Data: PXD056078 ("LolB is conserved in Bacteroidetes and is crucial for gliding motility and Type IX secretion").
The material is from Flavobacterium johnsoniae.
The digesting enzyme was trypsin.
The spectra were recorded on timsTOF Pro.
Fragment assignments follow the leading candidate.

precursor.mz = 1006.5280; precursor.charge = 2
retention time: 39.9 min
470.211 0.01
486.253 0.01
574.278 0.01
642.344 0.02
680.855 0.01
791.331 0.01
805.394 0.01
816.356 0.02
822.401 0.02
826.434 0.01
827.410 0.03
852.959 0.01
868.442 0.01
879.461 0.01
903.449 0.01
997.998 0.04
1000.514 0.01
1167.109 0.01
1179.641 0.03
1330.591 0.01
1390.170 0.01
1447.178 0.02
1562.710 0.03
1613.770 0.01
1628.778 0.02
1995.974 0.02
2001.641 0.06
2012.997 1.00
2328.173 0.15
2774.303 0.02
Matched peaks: y14 at 1628.778 | b6 at 642.344 | b9 at 1000.514 | parent-NH3^2 at 997.998
Possible peptides:
  AALKEEMQVGINAYALYK: very low, 30%
  AALKEEMQVGLNAYALYK: very low, 30%